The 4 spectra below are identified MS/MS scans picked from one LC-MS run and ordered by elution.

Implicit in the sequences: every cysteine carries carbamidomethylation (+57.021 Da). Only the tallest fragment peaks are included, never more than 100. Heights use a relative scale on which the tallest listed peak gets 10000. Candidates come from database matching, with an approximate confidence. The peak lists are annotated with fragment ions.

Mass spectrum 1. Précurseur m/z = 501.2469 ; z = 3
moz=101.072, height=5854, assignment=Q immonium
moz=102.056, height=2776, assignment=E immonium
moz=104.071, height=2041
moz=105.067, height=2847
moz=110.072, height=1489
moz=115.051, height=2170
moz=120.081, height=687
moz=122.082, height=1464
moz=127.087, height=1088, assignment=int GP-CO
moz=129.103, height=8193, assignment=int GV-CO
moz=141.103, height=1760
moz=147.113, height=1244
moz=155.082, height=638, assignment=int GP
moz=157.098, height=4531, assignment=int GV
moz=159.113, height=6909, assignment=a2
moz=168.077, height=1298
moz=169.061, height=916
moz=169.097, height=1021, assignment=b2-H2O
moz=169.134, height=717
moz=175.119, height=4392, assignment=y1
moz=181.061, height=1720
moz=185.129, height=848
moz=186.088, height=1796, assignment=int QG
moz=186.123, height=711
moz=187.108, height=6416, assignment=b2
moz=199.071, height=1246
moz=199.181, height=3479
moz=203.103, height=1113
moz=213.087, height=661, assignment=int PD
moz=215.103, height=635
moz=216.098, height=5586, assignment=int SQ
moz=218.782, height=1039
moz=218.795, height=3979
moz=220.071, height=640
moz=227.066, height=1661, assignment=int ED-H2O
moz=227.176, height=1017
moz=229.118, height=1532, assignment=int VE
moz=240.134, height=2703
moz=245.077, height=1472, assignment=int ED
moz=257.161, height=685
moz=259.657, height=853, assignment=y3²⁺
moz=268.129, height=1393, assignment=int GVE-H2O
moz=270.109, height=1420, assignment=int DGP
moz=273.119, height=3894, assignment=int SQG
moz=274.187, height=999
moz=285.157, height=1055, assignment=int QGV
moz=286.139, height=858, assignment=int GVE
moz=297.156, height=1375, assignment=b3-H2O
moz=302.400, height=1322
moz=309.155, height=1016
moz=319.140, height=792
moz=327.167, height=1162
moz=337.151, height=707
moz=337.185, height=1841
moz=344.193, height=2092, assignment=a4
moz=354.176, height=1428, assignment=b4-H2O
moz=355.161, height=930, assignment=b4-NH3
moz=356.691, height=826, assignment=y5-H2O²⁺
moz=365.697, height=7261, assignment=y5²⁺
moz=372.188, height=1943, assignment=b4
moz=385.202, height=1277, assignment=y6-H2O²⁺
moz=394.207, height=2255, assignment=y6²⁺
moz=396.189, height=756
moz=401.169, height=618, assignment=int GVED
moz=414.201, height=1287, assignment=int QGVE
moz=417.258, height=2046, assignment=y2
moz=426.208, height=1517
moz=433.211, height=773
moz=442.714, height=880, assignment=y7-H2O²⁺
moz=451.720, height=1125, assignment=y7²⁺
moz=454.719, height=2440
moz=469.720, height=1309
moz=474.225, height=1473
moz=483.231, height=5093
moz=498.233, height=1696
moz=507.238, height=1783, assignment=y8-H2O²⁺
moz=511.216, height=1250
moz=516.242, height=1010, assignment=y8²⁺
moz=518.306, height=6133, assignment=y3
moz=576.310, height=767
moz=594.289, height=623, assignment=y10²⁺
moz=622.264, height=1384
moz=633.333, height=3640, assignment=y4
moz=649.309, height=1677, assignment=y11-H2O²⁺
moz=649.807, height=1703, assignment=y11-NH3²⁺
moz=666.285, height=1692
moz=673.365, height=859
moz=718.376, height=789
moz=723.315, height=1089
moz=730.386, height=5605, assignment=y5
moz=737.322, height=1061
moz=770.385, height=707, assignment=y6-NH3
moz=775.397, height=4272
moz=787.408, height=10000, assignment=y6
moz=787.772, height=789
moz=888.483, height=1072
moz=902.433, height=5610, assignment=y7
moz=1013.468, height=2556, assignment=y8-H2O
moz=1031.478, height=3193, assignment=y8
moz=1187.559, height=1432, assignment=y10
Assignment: VSQGVEDGPDTK(gg)R
Match confidence: near certain
Mods: a diglycine remnant of ubiquitin on K12 | Precursor error: +1.3 ppm | Intensity explained: 64% | Bond coverage: 11 of 12 | Residues whose order the peaks leave open: V1-S2

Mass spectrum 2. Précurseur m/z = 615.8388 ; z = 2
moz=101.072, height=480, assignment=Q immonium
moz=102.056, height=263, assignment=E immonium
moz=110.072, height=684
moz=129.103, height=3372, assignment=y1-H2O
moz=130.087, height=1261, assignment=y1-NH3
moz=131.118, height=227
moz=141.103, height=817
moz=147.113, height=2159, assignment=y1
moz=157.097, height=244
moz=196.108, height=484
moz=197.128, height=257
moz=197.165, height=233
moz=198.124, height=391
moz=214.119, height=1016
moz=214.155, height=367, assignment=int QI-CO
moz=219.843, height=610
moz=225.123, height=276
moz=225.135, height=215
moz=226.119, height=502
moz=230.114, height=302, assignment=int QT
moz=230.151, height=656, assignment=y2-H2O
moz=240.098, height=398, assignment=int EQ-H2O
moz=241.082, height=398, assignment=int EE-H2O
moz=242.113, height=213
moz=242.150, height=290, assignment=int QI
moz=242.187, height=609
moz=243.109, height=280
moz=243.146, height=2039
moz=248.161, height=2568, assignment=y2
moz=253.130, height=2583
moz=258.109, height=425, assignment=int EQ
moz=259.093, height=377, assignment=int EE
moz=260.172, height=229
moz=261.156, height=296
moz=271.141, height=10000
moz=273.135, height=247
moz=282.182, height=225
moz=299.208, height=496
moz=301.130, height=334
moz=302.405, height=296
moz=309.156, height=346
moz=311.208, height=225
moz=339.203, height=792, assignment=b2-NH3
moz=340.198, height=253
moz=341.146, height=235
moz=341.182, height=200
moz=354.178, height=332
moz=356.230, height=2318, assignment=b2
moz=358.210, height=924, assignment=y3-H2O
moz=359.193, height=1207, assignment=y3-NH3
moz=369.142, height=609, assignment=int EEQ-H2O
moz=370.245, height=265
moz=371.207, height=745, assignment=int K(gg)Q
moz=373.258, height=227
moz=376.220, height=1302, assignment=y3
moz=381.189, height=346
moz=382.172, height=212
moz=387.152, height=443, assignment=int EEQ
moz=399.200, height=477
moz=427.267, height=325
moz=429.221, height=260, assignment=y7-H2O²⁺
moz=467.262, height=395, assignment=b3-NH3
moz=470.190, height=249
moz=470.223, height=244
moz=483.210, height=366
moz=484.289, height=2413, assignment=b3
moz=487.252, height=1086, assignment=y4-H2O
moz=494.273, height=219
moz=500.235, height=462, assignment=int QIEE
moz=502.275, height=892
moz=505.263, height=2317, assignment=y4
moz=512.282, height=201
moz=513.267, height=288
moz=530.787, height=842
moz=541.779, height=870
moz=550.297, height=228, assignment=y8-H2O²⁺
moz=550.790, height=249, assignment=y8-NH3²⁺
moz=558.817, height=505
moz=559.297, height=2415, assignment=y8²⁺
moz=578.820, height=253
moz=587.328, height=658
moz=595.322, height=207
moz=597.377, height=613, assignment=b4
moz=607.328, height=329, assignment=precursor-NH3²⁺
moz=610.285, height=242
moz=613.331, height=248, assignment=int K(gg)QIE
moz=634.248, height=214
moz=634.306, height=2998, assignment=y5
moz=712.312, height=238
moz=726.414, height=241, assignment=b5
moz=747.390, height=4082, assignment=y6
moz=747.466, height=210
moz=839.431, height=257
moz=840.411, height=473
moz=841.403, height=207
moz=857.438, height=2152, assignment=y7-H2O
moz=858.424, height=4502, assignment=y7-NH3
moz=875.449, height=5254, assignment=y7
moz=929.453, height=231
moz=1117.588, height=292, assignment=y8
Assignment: LK(gg)QIEEQTK
Match confidence: near certain
Mods: a diglycine remnant of ubiquitin on K2 | Precursor error: +1.2 ppm | Intensity explained: 60% | Bond coverage: 8 of 8 | Residues whose order the peaks leave open: none

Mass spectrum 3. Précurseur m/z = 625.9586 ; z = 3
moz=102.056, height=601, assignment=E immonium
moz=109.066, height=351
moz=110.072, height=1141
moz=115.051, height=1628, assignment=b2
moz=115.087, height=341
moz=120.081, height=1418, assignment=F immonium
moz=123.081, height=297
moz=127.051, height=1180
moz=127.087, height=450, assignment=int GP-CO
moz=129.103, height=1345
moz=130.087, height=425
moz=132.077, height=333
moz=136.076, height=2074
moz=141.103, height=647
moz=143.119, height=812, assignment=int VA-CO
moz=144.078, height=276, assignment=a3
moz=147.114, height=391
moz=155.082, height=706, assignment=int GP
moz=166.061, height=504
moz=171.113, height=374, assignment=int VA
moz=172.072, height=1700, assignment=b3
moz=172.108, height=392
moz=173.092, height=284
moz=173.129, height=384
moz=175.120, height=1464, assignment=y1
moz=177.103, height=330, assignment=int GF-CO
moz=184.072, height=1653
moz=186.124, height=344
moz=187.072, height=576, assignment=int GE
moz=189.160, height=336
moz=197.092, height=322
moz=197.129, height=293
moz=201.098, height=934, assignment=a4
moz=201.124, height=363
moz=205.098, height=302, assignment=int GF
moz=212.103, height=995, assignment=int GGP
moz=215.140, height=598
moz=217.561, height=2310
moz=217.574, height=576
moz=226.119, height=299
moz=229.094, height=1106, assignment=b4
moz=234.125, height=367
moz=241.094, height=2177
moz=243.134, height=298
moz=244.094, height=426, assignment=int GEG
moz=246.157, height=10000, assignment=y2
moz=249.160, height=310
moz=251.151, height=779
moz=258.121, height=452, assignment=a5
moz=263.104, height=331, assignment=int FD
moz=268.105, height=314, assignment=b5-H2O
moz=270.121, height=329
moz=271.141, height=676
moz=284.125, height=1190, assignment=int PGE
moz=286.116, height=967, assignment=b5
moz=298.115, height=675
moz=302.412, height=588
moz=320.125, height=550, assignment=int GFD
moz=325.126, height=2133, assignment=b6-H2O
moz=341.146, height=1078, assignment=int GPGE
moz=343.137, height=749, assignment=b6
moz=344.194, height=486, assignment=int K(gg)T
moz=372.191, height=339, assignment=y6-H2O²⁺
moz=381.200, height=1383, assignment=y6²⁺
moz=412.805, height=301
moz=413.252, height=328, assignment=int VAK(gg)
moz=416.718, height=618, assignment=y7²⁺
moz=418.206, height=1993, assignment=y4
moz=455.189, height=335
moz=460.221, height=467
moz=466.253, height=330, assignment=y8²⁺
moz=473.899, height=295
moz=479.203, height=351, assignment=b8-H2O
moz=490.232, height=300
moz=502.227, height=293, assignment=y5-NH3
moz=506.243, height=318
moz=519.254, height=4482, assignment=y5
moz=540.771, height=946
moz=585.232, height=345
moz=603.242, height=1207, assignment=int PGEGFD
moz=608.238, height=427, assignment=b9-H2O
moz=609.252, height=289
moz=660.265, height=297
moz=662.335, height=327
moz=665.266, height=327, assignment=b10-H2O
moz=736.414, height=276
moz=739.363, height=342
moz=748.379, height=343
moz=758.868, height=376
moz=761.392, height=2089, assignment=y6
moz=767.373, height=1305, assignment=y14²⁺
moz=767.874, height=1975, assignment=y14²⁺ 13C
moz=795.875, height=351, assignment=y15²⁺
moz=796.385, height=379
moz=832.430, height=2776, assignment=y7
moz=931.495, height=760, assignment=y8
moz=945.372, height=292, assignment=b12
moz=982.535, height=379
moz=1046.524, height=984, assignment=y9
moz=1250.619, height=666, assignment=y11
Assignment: GGGGGGPGEGFDVAK(gg)TGDAR
Match confidence: near certain
Mods: a diglycine remnant of ubiquitin on K15 | Precursor error: +1.7 ppm | Intensity explained: 65% | Bond coverage: 14 of 19 | Residues whose order the peaks leave open: P7-E9, G10-F11, G17-D18

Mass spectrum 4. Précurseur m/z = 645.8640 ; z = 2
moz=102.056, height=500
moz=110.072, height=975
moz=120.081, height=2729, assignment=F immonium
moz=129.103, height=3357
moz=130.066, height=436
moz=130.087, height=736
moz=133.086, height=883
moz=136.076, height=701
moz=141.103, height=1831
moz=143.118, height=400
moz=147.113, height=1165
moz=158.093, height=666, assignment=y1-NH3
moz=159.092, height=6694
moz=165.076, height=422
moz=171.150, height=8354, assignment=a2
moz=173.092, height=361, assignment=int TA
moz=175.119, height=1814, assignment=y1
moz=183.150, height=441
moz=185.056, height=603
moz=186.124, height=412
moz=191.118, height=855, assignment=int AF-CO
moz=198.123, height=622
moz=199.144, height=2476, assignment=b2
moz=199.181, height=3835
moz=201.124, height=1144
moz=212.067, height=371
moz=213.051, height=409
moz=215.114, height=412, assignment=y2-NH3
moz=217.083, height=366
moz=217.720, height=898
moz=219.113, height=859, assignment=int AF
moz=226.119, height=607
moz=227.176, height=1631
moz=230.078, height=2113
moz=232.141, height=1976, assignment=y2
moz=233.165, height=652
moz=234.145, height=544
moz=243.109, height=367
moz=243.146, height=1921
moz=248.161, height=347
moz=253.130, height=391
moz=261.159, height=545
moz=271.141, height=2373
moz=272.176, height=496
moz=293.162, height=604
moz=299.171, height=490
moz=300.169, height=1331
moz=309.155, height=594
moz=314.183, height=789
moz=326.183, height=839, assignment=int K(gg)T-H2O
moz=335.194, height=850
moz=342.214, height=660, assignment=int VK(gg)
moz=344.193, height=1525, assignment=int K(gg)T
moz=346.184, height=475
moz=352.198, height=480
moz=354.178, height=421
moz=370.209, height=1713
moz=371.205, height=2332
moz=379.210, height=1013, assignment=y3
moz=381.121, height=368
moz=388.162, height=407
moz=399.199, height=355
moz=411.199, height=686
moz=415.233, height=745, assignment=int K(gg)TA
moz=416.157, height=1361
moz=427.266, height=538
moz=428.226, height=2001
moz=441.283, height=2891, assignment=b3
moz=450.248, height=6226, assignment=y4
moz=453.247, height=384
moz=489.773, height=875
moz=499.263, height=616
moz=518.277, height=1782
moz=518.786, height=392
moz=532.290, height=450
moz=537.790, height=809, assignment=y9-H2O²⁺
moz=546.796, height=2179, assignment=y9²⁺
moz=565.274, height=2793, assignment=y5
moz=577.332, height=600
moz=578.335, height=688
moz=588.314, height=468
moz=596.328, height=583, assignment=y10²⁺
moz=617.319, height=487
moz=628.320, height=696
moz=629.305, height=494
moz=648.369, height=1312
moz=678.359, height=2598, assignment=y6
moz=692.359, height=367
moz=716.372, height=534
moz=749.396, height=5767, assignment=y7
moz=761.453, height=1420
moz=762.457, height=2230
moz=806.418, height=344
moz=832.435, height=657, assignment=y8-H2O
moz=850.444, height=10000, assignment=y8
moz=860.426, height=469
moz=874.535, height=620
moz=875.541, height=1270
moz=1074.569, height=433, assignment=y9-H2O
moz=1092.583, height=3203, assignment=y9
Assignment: VVK(gg)TALDAFGR
Match confidence: near certain
Mods: a diglycine remnant of ubiquitin on K3 | Precursor error: +3.3 ppm | Intensity explained: 47% | Bond coverage: 10 of 10 | Residues whose order the peaks leave open: none

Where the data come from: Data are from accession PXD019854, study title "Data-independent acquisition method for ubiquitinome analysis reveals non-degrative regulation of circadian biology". Biological source: Homo sapiens. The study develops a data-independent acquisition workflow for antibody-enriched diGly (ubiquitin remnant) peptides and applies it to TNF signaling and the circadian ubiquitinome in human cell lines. Sample details: strain: U2OS; material: cells; treatment: MG132 (proteasome inhibitor); dose: 10 µM; time: 4 h; medium: DMEM with 10% fetal bovine serum; extract: diGly (K-ε-GG) antibody enrichment; fraction: pool P1. Proteins were digested with trypsin. Which instrument and fragmentation? Q Exactive and HCD.